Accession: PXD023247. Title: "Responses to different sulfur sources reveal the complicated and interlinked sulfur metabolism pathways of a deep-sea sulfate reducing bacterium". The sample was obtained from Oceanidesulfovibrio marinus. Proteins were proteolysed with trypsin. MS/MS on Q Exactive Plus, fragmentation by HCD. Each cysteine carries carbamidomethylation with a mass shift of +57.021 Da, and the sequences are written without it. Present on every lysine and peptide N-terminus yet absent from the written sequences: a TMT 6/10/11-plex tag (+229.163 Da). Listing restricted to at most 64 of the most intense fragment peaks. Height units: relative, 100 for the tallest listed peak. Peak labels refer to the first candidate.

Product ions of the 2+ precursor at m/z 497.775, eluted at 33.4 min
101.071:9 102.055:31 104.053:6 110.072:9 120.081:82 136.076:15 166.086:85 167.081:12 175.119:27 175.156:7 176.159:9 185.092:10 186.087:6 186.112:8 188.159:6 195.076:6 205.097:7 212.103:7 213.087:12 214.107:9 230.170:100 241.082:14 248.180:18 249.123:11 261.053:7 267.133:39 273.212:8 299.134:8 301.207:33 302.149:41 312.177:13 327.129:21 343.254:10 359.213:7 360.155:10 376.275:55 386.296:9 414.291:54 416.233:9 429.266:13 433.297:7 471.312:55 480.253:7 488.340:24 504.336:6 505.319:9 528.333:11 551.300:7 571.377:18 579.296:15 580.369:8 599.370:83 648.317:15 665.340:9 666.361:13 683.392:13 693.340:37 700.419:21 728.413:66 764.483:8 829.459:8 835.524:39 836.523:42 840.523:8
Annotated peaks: 166.09 (y1), 267.13 (y2), 301.21 (b1), 414.29 (b2), 471.31 (b3), 599.37 (b4), 728.41 (b5), 829.46 (b6), 249.12 (y2-H2O), 273.21 (a1), 386.30 (a2), 571.38 (a4), 700.42 (a5), 101.07 (Imm-Q), 102.06 (Imm-E), 120.08 (Imm-F), 230.17 (intact tag)
Suggested sequence: ALGQETF
Probability: 0.98
Alternatives: none
PTMs: only the fixed ones
Formula: C42[13C]4H72N9[15N]O14
Calculated mass: 993.5334 Da
Bond coverage: 6 of 6
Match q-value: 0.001
From protein: Methionine--tRNA ligase (metG, A0ABX6NAD1)
Taxon: Oceanidesulfovibrio marinus
Precursor neutral mass: 993.535 Da
Termini: one end was not made by the enzyme
Stretches of unproven order: none